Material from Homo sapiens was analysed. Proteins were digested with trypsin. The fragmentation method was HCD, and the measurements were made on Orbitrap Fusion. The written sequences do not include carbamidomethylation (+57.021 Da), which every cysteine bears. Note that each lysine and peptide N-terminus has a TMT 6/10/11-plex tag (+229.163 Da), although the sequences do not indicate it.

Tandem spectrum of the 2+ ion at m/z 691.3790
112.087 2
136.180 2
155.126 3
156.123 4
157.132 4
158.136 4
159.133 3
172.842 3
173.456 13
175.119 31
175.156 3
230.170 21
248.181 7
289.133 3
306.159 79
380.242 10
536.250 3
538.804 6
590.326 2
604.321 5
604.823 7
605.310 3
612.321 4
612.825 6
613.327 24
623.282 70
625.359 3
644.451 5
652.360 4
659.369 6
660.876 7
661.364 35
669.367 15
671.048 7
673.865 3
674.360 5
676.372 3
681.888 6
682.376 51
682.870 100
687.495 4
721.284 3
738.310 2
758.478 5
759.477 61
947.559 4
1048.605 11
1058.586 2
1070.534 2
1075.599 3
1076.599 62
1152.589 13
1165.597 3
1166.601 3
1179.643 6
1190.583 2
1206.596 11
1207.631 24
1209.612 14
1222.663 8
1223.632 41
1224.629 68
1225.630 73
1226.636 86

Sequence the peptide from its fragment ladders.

Precursor (2+) at m/z 691.3790: neutral mass 1380.743 Da.

y ions: C-terminus first, starting mass water plus a proton (19.018):
y1 175.119: +156.101 = R
y2 306.159: +131.040 = M
y4 536.250: +230.091 = a gap (could be E + T, or M + V, in either order)
y5 623.282: +87.032 = S
y6 738.310: +115.028 = D
Delta (MH+ - last y): 643.44 = a gap (could be G + K(+229.16), after taking off the terminal +229.16, in either order)

b series, N-terminal residue first, counted from a proton (1.007):
b2 644.451: +643.444 = a gap (could be G + K(+229.16), after taking off the terminal +229.16, in either order)
b3 759.477: +115.026 = D
b5 947.559: +188.082 = a gap (could be S + T, in either order)
b6 1076.599: +129.040 = E
b7 1207.631: +131.032 = M
From the last b ion to the whole peptide (MH+ - H2O): 156.11 = R

The complement of y 536.250 lies 101.05 from b 947.559: T

What the steps support is [643.444]DSTEMR; they leave the rest open.

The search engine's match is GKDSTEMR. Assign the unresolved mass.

- [+229.1629]-GK[+229.1629]: calculated 643.442, observed 643.444
Its calculated mass is 1380.744 Da, and the precursor gives 1380.743.

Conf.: confident
Annotation:
682.870: p-NH3++
306.159: y2
623.282: y5
1076.599: b6
759.477: b3
682.376: p-H2O++
175.119: y1
1207.631: b7
230.170: intact tag
1048.605: a6
604.823: b7++ isotope
538.804: b6++
1179.643: a7
644.451: b2
604.321: b7++
947.559: b5
721.284: y6-NH3
289.133: y2-NH3
536.250: y4
738.310: y6
112.087: imm. R-NH3
1058.586: b6-H2O